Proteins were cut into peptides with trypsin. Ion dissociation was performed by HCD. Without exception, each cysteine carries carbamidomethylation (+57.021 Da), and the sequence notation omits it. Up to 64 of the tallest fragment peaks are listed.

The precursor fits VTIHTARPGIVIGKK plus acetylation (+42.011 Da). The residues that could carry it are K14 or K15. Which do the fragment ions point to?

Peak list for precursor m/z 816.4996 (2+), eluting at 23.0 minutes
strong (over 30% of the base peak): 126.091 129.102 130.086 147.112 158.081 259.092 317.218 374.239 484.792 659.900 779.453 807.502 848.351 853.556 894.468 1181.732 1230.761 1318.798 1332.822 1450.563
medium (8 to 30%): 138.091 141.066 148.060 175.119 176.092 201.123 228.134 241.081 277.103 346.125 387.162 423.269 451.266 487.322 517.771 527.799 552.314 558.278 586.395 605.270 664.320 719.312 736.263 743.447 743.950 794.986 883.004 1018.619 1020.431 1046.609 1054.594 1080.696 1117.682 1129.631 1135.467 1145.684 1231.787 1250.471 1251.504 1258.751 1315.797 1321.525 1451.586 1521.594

The site of modification is K14; the peptide is VTIHTARPGIVIGK[Acetyl]K. Agreement with y1 at 147.112 and b14++ at 743.447 is found for K14 but not for K15.

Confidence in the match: strong
Peak labels:
147.11: y1
317.22: y2
374.24: y3
487.32: y4
586.40: y5
853.56: y8
1080.70: y10
1181.73: y11
1318.80: y12
659.90: y12++
201.12: b2
451.27: b4
552.31: b5
779.45: b7
1046.61: b10
1145.68: b11
1258.75: b12
1315.80: b13
743.45: b14++
129.10: y1-H2O
130.09: y1-NH3
423.27: a4
1018.62: a10
1117.68: a11
1230.76: a12
807.50: precursor-H2O++
126.09: imm(K(ac)-NH3)
743.95: b14++ isotope